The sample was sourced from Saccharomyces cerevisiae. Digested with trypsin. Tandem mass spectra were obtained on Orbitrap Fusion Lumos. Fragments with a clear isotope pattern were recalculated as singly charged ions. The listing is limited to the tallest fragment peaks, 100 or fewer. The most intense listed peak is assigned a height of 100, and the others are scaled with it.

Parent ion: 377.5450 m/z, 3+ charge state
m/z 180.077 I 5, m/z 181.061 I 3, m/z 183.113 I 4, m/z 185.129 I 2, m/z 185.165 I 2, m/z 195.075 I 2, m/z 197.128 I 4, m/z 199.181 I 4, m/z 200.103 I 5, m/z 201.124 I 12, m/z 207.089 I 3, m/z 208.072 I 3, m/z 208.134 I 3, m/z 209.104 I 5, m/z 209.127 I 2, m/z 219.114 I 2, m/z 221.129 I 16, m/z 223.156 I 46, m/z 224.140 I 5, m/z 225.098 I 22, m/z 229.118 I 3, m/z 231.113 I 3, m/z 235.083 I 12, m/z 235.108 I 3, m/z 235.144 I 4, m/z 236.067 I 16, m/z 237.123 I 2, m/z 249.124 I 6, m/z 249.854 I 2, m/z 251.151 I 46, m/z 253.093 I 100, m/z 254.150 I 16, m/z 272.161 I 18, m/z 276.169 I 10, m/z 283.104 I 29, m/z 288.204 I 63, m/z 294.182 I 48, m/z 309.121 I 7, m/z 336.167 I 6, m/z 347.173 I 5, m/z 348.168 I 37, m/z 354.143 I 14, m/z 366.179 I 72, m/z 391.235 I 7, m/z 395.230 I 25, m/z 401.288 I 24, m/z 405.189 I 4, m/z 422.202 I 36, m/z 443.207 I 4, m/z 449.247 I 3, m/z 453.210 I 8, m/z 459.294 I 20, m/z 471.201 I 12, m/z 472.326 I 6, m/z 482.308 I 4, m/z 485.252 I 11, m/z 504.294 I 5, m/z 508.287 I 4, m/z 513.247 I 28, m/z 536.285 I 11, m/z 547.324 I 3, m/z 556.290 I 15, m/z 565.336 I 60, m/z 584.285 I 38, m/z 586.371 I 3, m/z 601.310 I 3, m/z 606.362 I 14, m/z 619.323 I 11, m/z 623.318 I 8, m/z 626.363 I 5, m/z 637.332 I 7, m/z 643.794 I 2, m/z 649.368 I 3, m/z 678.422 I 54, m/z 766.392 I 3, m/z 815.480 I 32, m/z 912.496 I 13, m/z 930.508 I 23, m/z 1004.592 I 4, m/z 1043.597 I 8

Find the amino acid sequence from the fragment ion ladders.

Given a precursor m/z of 377.5450 and a charge of 3+, the neutral mass equals 1129.613 Da.

Reading from the C-terminal end, the y series starts at water plus a proton (19.018):
y2 294.182: +275.164 = tentatively F + K, order unknown
y3 395.230: +101.048 = T
y5 565.336: +170.106 = tentatively A + V, or G + L/I, order unknown
y6 678.422: +113.086 = L/I
y7 815.480: +137.058 = H
y8 930.508: +115.028 = D
y9 1043.597: +113.089 = L/I
Taking the last y ion from MH+ leaves 87.02 = S

b ladder, read from the N-terminal end, beginning with a proton (1.007):
b2 201.124: +200.117 = tentatively L/I + S, or T + V, order unknown
b4 453.210: +252.086 = tentatively D + H, order unknown
b6 623.318: +170.108 = tentatively A + V, or G + L/I, order unknown

Given the precursor mass, the b ion at 623.318 and the y ion at 565.336 break bonds that are 57.03 apart: G
Given the precursor mass, the b ion at 623.318 and the y ion at 395.230 break bonds that are 113.08 apart: L/I

Putting the steps together: SLDHLGLT[275.164 Da]. This is not a full sequence. Leu and Ile weigh the same, so both are written L.

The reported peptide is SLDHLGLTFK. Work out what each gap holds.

275.164: FK, 275.163 by calculation
The whole peptide comes to 1129.613 Da, against 1129.613 measured.

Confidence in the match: 0.99
Fragment matches:
366.179: internal-LDH
565.336: y(5)
678.422: y(6)
294.182: y(2)
815.480: y(7)
395.230: y(3)
930.508: y(8)
272.161: internal-GLT
254.150: internal-GLT-H2O
912.496: y(8)-H2O
201.124: b(2)
276.169: y(2)-H2O
1043.597: y(9)
623.318: b(6)
453.210: b(4)
183.113: b(2)-H2O
547.324: y(5)-H2O